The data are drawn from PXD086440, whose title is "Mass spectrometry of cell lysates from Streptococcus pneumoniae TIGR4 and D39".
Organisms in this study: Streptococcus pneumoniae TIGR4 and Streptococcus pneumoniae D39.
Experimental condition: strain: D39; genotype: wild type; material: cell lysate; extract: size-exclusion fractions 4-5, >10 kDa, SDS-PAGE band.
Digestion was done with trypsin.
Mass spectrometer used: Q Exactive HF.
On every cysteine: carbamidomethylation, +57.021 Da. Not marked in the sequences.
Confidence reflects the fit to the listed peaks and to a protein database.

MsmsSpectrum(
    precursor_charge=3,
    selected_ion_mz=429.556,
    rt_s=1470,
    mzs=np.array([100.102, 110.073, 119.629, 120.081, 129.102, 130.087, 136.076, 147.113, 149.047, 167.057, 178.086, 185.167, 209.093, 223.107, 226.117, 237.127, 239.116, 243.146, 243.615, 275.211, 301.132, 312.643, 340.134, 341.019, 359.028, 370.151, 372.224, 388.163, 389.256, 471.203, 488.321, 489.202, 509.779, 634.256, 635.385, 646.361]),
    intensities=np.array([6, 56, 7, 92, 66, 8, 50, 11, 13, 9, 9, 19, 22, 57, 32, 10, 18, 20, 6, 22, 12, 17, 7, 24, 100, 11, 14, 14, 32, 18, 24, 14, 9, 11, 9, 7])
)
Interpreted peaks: y1 +K (147.113), y2 +K (275.211), y3 +N (389.256), y4 +V (488.321), y5 +F (635.385), b3 +SYH (388.163), b4 +T (489.202), y1-H2O (129.102), y1-NH3 (130.087), y3-NH3 (372.224), y8-H2O^2 (509.779), b3-H2O (370.151), b4-H2O (471.203), b5-H2O (634.256), a2 (223.107), internal-HT (239.116), internal-NK (243.146), internal-YH (301.132), imm. H (110.073), imm. F (120.081), imm. Y (136.076)
Proposed peptide: SYHTYFVNKK
Match probability: 0.99
Calculated monoisotopic mass: 1285.6455 Da; Intensity explained: 66%; Source protein: Aldehyde-alcohol dehydrogenase (adhE, A0A0H2ZM56); Location: 279-288; Residues the ladder does not order: S1-H3